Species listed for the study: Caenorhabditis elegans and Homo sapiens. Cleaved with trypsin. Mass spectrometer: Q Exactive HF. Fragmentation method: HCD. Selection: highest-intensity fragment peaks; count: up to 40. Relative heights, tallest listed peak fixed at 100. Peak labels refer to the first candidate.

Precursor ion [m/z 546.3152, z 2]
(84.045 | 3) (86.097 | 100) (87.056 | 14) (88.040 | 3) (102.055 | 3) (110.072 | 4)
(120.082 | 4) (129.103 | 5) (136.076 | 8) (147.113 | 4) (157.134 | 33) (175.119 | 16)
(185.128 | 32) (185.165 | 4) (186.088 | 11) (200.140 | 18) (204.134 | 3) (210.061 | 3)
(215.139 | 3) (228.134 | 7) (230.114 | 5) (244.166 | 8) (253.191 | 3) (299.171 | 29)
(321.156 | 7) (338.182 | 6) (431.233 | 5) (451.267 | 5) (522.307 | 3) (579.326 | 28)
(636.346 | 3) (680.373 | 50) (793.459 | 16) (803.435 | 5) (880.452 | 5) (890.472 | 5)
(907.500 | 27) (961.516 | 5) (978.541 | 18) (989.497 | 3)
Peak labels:
mz,ion
175.119,y1 +R
338.182,y2 +Y
451.267,y3 +L
522.307,y4 +A
579.326,y5 +G
680.373,y6 +T
793.459,y7 +L
907.500,y8 +N
978.541,y9 +A
185.128,b2 +IA
299.171,b3 +N
321.156,y2-NH3
890.472,y8-NH3
961.516,y9-NH3
157.134,a2
186.088,internal AN
200.140,internal NL-CO
215.139,internal LT
228.134,internal NL
230.114,internal TGA
86.097,immonium L/I
87.056,immonium N
136.076,immonium Y
Suggested sequence: IANLTGALYR [99%]
PTMs: none; Molecular formula: C49H82N14O14; Calculated mass: 1090.6135 Da; Precursor error: +2.2 ppm; Share of listed intensity explained: 87%; Backbone bonds with an ion: 9 of 9; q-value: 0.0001; Protein's organism: Caenorhabditis elegans